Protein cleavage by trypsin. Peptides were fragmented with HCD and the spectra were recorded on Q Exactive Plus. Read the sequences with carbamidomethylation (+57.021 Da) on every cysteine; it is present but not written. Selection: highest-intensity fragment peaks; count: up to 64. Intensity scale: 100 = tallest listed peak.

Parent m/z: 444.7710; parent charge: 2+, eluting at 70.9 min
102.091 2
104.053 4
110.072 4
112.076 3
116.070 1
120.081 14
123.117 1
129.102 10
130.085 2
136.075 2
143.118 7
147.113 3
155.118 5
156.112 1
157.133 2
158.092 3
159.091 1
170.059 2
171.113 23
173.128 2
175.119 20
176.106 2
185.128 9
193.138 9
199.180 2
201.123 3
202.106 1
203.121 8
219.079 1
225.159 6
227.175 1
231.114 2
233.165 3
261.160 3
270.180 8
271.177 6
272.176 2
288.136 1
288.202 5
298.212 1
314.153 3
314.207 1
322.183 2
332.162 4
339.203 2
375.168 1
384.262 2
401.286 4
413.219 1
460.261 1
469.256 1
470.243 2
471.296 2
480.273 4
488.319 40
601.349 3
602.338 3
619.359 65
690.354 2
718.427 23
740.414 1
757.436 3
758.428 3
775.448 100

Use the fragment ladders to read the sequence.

Precursor record: m/z 444.7710 | charge 2+ | neutral mass 887.527 Da.

Start at 19.018 (water plus a proton) and follow the y series from the C-terminus:
y1 175.119: +156.101 = R
y2 288.202: +113.083 = L/I
y3 401.286: +113.084 = L/I
y4 488.319: +87.033 = S
y5 619.359: +131.040 = M
y6 718.427: +99.068 = V
y7 775.448: +57.021 = G
The whole peptide (MH+) lies 113.09 above the last y ion, matching L/I

b ladder, read from the N-terminal end, beginning with a proton (1.007):
b2 171.113: +170.106 = maybe A + V, or G + L/I; order not shown
b3 270.180: +99.067 = V

Matched to IGVMSLIR, 887.526 Da calc. Telling L from I takes more than these masses.

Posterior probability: 99%
Fragment matches:
104.053,Imm-M
143.118,a2
158.092,y1-NH3
171.113,b2
173.128,int. SL-CO
175.119,y1
199.180,int. LI-CO
201.123,int. SL
203.121,int. VM-CO
219.079,int. MS
227.175,int. LI
231.114,int. VM
270.180,b3
271.177,y2-NH3
288.136,int. GVM
288.202,y2
314.153,int. MSL-H2O
314.207,int. SLI
332.162,int. MSL
375.168,int. GVMS
384.262,y3-NH3
401.286,y3
470.243,b5-H2O
471.296,y4-NH3
488.319,y4
602.338,y5-NH3
619.359,y5
718.427,y6
757.436,y7-H2O
758.428,y7-NH3
775.448,y7